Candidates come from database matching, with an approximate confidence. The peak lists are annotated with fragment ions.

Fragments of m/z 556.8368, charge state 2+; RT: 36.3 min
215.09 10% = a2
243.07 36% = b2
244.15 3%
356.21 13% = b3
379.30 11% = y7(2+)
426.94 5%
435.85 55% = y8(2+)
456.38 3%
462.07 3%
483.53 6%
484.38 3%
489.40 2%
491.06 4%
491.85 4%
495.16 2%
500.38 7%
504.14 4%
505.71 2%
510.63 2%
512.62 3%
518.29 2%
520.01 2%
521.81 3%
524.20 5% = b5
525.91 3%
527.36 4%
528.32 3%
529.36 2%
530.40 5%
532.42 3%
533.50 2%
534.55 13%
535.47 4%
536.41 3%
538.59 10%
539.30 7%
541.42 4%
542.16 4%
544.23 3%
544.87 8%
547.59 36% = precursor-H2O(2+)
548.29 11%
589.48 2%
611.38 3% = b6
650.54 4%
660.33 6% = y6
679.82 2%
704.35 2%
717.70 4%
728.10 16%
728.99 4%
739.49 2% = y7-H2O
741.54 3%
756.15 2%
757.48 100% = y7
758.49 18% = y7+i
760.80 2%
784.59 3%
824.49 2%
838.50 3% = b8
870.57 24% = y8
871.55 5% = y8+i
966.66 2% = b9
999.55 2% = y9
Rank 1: LELPASNIKK
Posterior probability: 99%
Theoretical neutral mass: 1111.6601 Da
Precursor error: -1.0 ppm
Share of listed intensity explained: 63%
Bond coverage: 8 of 9
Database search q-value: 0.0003
Source protein: Small ribosomal subunit protein uS8 (rpsH, A6QJ78)
Protein's organism: Staphylococcus aureus
Precursor neutral mass: 1111.659 Da
Residues whose order the peaks leave open: N7-I8

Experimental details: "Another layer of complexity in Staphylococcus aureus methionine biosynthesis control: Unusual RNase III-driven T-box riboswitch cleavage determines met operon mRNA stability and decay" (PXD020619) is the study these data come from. organism=Staphylococcus aureus subsp. aureus str. Newman. The sample: strain: Newman; material: cells; medium: chemically defined medium without methionine; treatment: methionine addition after methionine deprivation; dose: 10 mM methionine; time: 60 min after methionine addition; method: Orbitrap Elite, label-free. The protein sample was treated with trypsin for digestion. Fragmentation: CID. Expect fragment mass errors of up to 0.5 m/z.